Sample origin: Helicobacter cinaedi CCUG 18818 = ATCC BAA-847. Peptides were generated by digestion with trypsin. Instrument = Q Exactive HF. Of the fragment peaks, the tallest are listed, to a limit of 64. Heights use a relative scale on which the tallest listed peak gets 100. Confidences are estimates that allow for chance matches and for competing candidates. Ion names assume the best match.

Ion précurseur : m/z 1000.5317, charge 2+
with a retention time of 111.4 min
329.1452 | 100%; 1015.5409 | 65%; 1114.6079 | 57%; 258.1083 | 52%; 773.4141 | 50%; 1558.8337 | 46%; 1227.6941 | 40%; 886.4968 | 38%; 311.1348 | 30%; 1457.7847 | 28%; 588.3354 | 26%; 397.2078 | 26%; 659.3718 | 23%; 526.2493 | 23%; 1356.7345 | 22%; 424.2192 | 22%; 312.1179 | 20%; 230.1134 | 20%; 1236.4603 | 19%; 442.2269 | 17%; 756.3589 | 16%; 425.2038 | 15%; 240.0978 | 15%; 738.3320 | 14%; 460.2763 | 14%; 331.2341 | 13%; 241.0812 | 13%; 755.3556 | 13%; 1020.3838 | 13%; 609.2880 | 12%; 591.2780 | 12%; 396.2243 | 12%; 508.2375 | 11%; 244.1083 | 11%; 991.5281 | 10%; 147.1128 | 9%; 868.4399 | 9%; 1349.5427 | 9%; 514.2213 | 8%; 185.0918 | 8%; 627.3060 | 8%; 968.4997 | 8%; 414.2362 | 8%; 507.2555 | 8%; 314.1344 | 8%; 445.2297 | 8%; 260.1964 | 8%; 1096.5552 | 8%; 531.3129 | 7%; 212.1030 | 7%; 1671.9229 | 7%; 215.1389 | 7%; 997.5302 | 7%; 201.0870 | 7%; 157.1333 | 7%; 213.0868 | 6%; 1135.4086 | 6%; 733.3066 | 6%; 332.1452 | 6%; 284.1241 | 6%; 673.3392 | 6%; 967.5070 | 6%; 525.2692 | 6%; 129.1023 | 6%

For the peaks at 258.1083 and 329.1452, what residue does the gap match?
Delta = 71.0369; match: alanine (A) (residue mass 71.0371).

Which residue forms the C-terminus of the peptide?
Lysine, K.

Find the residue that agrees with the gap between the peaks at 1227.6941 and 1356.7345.
Gap of 129.0404 observed, consistent with residue mass 129.0426 for glutamate (E).

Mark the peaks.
[(147.1128, "y1"), (260.1964, "y2"), (331.2341, "y3"), (460.2763, "y4"), (531.3129, "y5"), (588.3354, "y6"), (659.3718, "y7"), (773.4141, "y8"), (886.4968, "y9"), (1015.5409, "y10"), (1114.6079, "y11"), (1227.6941, "y12"), (1356.7345, "y13"), (1457.7847, "y14"), (1558.8337, "y15"), (1671.9229, "y16"), (258.1083, "b2"), (329.1452, "b3"), (442.2269, "b4"), (129.1023, "y1-H2O"), (997.5302, "y10-H2O"), (240.0978, "b2-H2O"), (241.0812, "b2-NH3"), (311.1348, "b3-H2O"), (312.1179, "b3-NH3"), (424.2192, "b4-H2O"), (425.2038, "b4-NH3"), (525.2692, "b5-H2O"), (526.2493, "b5-NH3"), (755.3556, "b7-H2O"), (868.4399, "b8-H2O"), (967.5070, "b9-H2O"), (968.4997, "b9-NH3"), (1096.5552, "b10-H2O"), (230.1134, "a2"), (414.2362, "a4"), (991.5281, "parent-H2O++"), (201.0870, "internal EA"), (215.1389, "internal IT"), (314.1344, "internal TTE-H2O"), (332.1452, "internal TTE"), (445.2297, "internal ITTE")]

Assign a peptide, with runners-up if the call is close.
QEAITTELVEINAGAEAIK (0.99)

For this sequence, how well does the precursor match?
The error is +0.7 ppm relative to the theoretical m/z of 1000.5310.

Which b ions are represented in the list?
b2, b3 and b4.